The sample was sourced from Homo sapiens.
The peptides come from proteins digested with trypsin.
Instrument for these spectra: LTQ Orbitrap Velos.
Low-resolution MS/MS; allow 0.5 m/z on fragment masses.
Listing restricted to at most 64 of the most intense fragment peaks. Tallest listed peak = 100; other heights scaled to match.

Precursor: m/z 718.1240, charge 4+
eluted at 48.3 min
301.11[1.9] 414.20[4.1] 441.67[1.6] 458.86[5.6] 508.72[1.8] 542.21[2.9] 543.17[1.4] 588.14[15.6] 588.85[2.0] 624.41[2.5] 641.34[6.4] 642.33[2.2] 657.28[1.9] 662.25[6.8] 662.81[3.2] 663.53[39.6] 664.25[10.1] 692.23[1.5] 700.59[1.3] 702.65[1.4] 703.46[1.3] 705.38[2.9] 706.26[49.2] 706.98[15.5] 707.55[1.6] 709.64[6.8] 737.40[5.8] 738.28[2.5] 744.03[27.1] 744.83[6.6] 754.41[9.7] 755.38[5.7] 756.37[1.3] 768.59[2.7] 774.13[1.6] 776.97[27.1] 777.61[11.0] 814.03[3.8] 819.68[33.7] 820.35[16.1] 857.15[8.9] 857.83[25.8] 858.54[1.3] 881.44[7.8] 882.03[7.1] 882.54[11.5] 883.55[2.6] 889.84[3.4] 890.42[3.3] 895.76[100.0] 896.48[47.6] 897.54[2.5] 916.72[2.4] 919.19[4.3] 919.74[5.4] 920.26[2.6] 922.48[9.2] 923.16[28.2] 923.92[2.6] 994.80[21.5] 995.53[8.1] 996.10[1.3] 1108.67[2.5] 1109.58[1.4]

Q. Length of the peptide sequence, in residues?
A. The peptide has 25 residues.

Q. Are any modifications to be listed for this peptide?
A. No.

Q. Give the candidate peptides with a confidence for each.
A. NADLQVLKPEPELVYEDLRGSVTFH
Confidence: high

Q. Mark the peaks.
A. b4 at 414.20; y8(2+) at 458.86; b5 at 542.21; y15(3+) at 588.14; b6 at 641.34; b6 isotope at 642.33; y17(3+) at 663.53; y18(3+) at 706.26; b7-NH3 at 737.40; b7-NH3 isotope at 738.28; y19(3+) at 744.03; b7 at 754.41; b7 isotope at 755.38; y13(2+) at 768.59; y20(3+) at 776.97; y21(3+) at 819.68; y22(3+) at 857.15; y15(2+) at 881.44; b8 at 882.54; b8 isotope at 883.55; y23(3+) at 895.76; y17(2+) at 994.80; b10 at 1108.67; b10 isotope at 1109.58

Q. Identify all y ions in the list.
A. y8, y13, y15, y17, y18, y19, y20, y21, y22 and y23.

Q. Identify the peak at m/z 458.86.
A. m/z 458.86 is y8(2+): the last 8 residues (LRGSVTFH), charge 2+.

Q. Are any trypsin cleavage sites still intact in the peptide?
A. The missed-cleavage count is 1, with no cut after R19.